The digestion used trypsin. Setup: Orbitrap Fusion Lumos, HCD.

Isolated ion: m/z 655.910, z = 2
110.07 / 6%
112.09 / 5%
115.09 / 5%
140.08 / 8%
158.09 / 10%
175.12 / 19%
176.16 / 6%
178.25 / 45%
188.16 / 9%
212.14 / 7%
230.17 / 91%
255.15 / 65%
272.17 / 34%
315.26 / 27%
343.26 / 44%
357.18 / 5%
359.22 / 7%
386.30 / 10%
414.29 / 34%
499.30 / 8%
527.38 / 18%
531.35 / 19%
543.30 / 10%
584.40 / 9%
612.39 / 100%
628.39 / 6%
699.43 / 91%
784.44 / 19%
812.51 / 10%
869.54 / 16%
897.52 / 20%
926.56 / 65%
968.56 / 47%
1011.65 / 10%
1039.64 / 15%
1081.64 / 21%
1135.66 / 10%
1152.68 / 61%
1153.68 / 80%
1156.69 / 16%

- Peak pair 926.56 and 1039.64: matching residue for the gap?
  The spacing of 113.08 matches leucine or isoleucine (L/I), whose residue mass is 113.08.

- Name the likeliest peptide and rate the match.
  [TMT6plex]-LALGDIGGIPR
Reliability: firm
Runners-up: none close

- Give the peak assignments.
  112.09 is immonium R-NH3 | 158.09 is y1-NH3 | 175.12 is y1 | 230.17 is intact tag | 255.15 is y2-NH3 | 272.17 is y2 | 315.26 is a1 | 343.26 is b1 | 357.18 is internal-ALGD | 386.30 is a2 | 414.29 is b2 | 499.30 is y5 | 527.38 is b3 | 584.40 is b4 | 612.39 is y6 | 699.43 is b5 | 784.44 is y8 | 812.51 is b6 | 869.54 is b7 | 897.52 is y9 | 926.56 is b8 | 968.56 is y10 | 1011.65 is a9 | 1039.64 is b9

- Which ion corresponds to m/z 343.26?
  The peak at m/z 343.26 belongs to b1, i.e. the first residue (L), charge 1+.

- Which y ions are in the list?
  y1, y2, y5, y6, y8, y9 and y10.

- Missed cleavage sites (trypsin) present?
  Count: 0.

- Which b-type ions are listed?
  b1, b2, b3, b4, b5, b6, b7, b8 and b9.